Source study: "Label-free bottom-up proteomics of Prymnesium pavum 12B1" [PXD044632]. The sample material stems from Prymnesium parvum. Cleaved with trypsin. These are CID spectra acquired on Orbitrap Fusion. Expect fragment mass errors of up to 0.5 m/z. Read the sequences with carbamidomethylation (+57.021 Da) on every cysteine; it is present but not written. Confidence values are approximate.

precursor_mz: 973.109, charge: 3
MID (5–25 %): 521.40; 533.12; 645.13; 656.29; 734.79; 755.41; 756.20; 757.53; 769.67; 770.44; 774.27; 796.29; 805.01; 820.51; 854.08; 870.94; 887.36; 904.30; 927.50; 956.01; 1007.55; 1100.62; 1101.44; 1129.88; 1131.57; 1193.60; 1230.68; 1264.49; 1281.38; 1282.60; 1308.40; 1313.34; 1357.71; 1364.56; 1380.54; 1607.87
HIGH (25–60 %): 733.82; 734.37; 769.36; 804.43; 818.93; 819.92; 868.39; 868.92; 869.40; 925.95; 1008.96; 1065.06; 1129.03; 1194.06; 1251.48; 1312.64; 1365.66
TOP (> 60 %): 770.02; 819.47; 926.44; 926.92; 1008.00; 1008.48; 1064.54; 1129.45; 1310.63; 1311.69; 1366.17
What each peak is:
521.40	y5+
926.44	y8+
1100.62	y10+
1310.63	y12+
733.82	y13++
769.36	y14++
818.93	y15++
868.39	y16++
925.95	y17++
1007.55	y18++
1064.54	y19++
1129.03	y20++
533.12	b5+
904.30	b8+
1281.38	b11+
1380.54	b12+
1607.87	b14+
804.43	b14++
645.13	b6-NH3+
774.27	b7-NH3+
887.36	b8-NH3+
1264.49	b11-NH3+
1101.44	y10+ isotope
Proposed peptide: TSDNDEELYDVVARPISSNYQAGMSR
Posterior probability: 0.99
Elemental formula: C121H189N35O47S
Explained intensity: 33%
Bonds covered: 13 of 25
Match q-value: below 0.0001
Protein match: CHK kinase-like domain-containing protein (AB1Y20_002776, A0AB34JC41)
Location: 21-46
Species: Prymnesium parvum
Order not fixed by the main ion series: T1-D5, P15-I16, N19-Q21, A22-R26